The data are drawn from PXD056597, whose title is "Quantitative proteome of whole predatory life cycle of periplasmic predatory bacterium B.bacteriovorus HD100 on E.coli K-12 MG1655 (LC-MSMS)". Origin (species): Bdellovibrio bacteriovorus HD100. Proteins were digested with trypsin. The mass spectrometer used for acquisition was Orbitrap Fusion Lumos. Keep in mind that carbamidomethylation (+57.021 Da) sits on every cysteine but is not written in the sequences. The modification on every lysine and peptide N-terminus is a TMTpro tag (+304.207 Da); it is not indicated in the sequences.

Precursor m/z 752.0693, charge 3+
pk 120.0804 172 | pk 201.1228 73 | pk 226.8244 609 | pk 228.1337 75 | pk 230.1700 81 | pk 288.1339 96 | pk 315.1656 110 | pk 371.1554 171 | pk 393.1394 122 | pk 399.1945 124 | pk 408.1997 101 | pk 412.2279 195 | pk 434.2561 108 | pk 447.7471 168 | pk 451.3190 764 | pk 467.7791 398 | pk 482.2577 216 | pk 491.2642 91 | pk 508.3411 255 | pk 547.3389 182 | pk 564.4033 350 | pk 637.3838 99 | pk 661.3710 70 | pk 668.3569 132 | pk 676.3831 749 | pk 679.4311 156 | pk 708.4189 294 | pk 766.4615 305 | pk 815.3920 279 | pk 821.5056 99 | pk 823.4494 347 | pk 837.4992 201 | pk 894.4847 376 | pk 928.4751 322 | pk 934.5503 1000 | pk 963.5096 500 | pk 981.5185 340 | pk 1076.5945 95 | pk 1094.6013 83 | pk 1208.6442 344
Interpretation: FSEM[Oxidation]IYNDLIAEGK
Confidence: firm, 99%
Modifications: oxidation on M4; Precursor mass error: +0.6 ppm; Bond coverage: 8 of 13; Source protein: Outer membrane protein assembly factor BamA (Bd1493, Q6MMX9); Position in protein: 686-699; Taxon: Bdellovibrio bacteriovorus
Labelled peaks: y1 at 451.3190; b5 at 928.4751; y4 at 708.4189; b4 at 815.3920; y2 at 508.3411; immonium F at 120.0804; b3 at 668.3569; internal-YND at 393.1394; y5 at 821.5056; y3 at 637.3838
Apparently also in the isolation window: EIEFASLNIPASDIK, charge 3, m/z 752.43; its peaks: b2 at 547.3389; y2 at 564.4033; b3 at 676.3831; y3 at 679.4311; y4 at 766.4615; b4 at 823.4494; y5 at 837.4992; b5 at 894.4847; y6 at 934.5503; b6 at 981.5185; b7 at 1094.6013; b8 at 1208.6442